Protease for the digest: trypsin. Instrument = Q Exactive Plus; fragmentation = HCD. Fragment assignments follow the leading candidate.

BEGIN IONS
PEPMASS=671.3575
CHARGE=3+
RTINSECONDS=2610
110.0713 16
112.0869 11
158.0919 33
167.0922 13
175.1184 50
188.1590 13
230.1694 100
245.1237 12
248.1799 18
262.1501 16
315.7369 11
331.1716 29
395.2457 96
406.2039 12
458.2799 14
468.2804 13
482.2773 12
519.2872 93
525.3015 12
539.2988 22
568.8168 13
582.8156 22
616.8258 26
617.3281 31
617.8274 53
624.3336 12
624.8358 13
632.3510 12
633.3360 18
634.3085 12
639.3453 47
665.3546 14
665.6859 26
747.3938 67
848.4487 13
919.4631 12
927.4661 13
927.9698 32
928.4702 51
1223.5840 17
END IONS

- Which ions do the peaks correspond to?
  175.12 (y_1); 262.15 (y_2); 406.20 (y_4); 519.29 (y_5); 634.31 (y_6); 747.39 (y_7); 848.45 (y_8); 1223.58 (y_12); 395.25 (b_3^2); 482.28 (b_5^2); 539.30 (b_6^2); 582.82 (b_7^2); 633.34 (b_8^2); 158.09 (y_1-NH3); 245.12 (y_2-NH3); 624.33 (b_8-H2O^2); 665.35 (p-H2O^3); 665.69 (p-NH3^3); 112.09 (immonium R-NH3); 230.17 (intact tag); 624.84 (b_8-H2O^2 M+1)

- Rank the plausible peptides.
  [TMT6plex]-SK[TMT6plex]DSSNSTLDLSGSR [99%]